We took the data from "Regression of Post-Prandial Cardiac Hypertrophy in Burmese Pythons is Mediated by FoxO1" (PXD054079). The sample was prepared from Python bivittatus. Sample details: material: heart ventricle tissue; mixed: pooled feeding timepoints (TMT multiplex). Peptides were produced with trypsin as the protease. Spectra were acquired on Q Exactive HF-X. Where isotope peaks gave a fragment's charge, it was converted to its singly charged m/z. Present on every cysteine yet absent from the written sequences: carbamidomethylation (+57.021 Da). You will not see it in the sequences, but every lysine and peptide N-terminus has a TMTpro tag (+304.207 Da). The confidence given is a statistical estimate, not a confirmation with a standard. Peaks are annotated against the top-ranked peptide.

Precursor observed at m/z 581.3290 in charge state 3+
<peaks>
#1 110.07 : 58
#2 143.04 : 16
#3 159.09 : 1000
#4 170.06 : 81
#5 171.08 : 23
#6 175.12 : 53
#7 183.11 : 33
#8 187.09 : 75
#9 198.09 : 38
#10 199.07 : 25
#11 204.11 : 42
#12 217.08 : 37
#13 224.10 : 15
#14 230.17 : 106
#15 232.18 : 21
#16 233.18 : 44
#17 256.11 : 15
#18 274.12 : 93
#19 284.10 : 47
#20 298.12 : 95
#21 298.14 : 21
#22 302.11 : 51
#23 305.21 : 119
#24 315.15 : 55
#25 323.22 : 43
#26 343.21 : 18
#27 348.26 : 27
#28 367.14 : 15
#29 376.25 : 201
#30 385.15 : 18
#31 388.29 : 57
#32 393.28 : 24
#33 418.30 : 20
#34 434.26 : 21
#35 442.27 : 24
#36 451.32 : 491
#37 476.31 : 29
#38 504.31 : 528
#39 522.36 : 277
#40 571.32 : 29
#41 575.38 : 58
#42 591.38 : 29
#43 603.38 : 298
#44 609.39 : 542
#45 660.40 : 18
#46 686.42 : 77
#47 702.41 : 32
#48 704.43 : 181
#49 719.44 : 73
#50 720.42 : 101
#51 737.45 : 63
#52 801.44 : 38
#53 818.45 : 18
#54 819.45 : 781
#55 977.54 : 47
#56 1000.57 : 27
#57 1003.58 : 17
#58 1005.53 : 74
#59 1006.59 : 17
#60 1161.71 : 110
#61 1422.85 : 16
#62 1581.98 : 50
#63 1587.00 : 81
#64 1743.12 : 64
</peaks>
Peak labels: 451.32 -> y_1 +K | 522.36 -> y_2 +A | 609.39 -> y_3 +S | 737.45 -> y_4 +Q | 376.25 -> b_1 +A | 504.31 -> b_2 +Q | 603.38 -> b_3 +V | 704.43 -> b_4 +T | 819.45 -> b_5 +D | 1005.53 -> b_6 +W | 591.38 -> y_3-H2O | 719.44 -> y_4-H2O | 720.42 -> y_4-NH3 | 686.42 -> b_4-H2O | 801.44 -> b_5-H2O | 348.26 -> a_1 | 476.31 -> a_2 | 575.38 -> a_3 | 977.54 -> a_6 | 199.07 -> int(TD-H2O) | 217.08 -> int(TD) | 274.12 -> int(DW-CO) | 302.11 -> int(DW) | 315.15 -> int(WQ) | 159.09 -> imm W | 305.21 -> cleaved tag
Call: AQVTDWQSAK - very high, 99%
Formula: C65[13C]14H126N16[15N]4O23; Matched intensity: 78%; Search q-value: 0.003; From protein: Glutathione peroxidase (GPX4, A0A9F2R3F2); Location: 27-36; Species: Python bivittatus; Termini: one end was not made by the enzyme